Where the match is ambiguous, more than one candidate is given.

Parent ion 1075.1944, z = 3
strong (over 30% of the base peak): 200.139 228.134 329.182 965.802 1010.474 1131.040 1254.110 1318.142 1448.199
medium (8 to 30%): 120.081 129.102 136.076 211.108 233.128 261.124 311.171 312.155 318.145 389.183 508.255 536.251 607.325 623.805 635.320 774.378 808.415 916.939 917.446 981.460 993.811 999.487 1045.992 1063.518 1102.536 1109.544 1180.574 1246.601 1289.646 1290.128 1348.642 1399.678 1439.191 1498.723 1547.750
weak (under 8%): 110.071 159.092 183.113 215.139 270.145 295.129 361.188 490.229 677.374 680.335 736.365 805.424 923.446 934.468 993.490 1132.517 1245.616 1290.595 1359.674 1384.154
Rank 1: NLTPYGAFVGLEEGIDGMIHVSDMSWTRK
Estimated confidence: confident
Also possible: n/a
Elemental formula: C143H219N37O44S2; Mass error: +4.2 ppm; Matched intensity: 87%; Source protein: 30S ribosomal protein S1 (Amuc_0247, B2UME1); Protein positions: 367-395; Protein's organism: Akkermansia muciniphila; Precursor neutral mass: 3222.561 Da; Order taken from the database: N1-L2, G6-A7, G14-D16, G17-M18, S25-K29
What each peak is:
110.071  Imm-H
120.081  Imm-F
129.102  y1-H2O
136.076  Imm-Y
159.092  Imm-W
200.139  a2
211.108  b2-NH3
215.139  int LT
228.134  b2
233.128  int PY-CO
261.124  int PY
311.171  b3-H2O
312.155  b3-NH3
318.145  int PYG
329.182  b3
389.183  int PYGA
536.251  int PYGAF
623.805  y10++
635.320  int PYGAFV
677.374  y5
774.378  y13++
808.415  y6
916.939  y16++
917.446  y16++ M+1
923.446  y7
965.802  y26+++
981.460  y17++
999.487  y27+++
1010.474  y8
1045.992  y18++
1102.536  y19++
1109.544  y9
1131.040  y20++
1180.574  y21++
1245.616  b12-NH3
1246.601  y10
1254.110  y22++
1318.142  y24++
1359.674  y11
1399.678  y25++
1439.191  y26-H2O++
1448.199  y26++
1498.723  y27++
1547.750  y13

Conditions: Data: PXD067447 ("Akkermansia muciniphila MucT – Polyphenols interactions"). Biological source: Akkermansia muciniphila ATCC BAA-835. The sample: strain: MucT (ATCC BAA-835); material: cells; medium: basal medium; treatment: vehicle control; time: 21 h. Proteolysis was carried out with trypsin. Run on Orbitrap Exploris 480, fragmented with HCD.